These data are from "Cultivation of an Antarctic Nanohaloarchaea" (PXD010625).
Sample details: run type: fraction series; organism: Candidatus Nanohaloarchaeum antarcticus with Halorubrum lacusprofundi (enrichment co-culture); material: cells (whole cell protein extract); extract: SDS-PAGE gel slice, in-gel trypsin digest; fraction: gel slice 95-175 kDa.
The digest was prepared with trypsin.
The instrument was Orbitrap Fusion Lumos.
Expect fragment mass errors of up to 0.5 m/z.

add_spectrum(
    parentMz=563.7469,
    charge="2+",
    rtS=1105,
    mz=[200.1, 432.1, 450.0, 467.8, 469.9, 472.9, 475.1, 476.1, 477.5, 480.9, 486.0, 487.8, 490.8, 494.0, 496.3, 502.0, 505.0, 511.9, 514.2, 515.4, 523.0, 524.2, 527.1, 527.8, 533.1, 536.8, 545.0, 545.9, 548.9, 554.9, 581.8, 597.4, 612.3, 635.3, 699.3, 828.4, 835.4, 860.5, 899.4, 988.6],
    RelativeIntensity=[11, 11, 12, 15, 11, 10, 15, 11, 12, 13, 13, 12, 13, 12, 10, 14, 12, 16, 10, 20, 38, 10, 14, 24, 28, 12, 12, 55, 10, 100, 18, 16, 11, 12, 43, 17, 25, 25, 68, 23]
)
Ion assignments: 612.3 is y5 | 699.3 is y6 +S | 828.4 is y7 +E | 899.4 is y8 +A | 515.4 is b5 | 200.1 is a2 | 554.9 is parent-18(2+)
Best hit: QVAESC[Carbamidomethyl]M[Oxidation]TGK
Confidence in the match: good, 90%
Mods: carbamidomethylation on C6 and oxidation on M7
Matched intensity: 33%
Bond coverage: 4 of 9
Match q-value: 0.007
Measured neutral mass: 1125.479 Da
Residues the ladder does not order: Q1-V2, C6-K10